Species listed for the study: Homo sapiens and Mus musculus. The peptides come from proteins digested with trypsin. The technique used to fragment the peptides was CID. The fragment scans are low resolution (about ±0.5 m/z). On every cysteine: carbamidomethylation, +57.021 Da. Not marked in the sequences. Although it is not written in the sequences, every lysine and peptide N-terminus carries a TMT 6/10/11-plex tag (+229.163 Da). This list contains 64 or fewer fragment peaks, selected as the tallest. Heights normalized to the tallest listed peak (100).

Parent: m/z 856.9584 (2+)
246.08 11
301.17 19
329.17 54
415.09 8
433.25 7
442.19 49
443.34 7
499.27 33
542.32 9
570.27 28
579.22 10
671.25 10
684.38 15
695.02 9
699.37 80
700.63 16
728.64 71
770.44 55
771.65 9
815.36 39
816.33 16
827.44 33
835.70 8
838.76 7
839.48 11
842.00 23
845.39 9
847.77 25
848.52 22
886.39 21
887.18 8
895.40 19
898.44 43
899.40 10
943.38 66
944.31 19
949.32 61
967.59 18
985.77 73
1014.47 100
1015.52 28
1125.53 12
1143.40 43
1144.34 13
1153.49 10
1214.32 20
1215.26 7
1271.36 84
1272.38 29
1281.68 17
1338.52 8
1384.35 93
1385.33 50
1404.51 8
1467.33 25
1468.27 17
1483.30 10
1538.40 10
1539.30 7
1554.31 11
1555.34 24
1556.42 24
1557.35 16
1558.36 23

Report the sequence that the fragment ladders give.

Precursor neutral mass is 1711.902 Da (m/z 856.9584, charge state 2+).

Series: y; read from: C-terminus; start: water plus a proton (19.018):
y2 246.08: +227.06 = perhaps A + R, or L/I + N, or Q + V (order unknown)
y? 815.36: +569.28 = residues not identified by this step
y? 886.39: +71.03 = A
y? 943.38: +56.99 = G
y? 1014.47: +71.09 = A
y? 1143.40: +128.93 = E
y? 1271.36: +127.96 = perhaps Q, or A + G (order unknown)
What remains between the final y ion and the whole peptide (MH+)? 441.55 = perhaps D + P, or L/I + V, after taking off the terminal +229.16 (order unknown)

b ladder from the N-terminus, baseline proton = 1.007:
b1 329.17: +328.16 = V with the terminal +229.16
b2 442.19: +113.02 = L/I
b3 499.27: +57.08 = G
b4 570.27: +71.00 = A
b5 699.37: +129.10 = E
b6 770.44: +71.07 = A
b7 827.44: +57.00 = G
b8 898.44: +71.00 = A
b? 1153.49: +255.05 = perhaps R + V (order unknown)
b? 1281.68: +128.19 = Q
b? 1338.52: +56.84 = G
Remaining mass between the last b ion and MH+ - H2O: 356.38 = residues not identified by this step

From b 1338.52, y 246.08 and the neutral mass: 129.32 = E

From these steps alone: VLGAEAGA[255.05 Da]QGE[227.06 Da]. L stands for leucine or isoleucine, which have the same mass.

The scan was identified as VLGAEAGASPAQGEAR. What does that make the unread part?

255.05 = SPA (calculated 255.122)
227.06 = AR (calculated 227.138)
Calculated mass 1711.906 Da; observed 1711.902 Da.

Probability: 0.99
Matched peaks: 246.08 -> y(2), 301.17 -> a(1), 329.17 -> b(1), 415.09 -> y(4)-17, 442.19 -> b(2), 443.34 -> b(2)+i, 499.27 -> b(3), 542.32 -> a(4), 570.27 -> b(4), 699.37 -> b(5), 770.44 -> b(6), 815.36 -> y(8), 816.33 -> y(8)+i, 827.44 -> b(7), 847.77 -> prec-18(2+), 886.39 -> y(9), 898.44 -> b(8), 899.40 -> b(8)+i, 943.38 -> y(10), 944.31 -> y(10)+i, 1014.47 -> y(11), 1015.52 -> y(11)+i, 1125.53 -> a(11) or y(12)-18, 1143.40 -> y(12), 1144.34 -> y(12)+i, 1153.49 -> b(11), 1271.36 -> y(14), 1272.38 -> y(14)+i, 1281.68 -> b(12), 1338.52 -> b(13)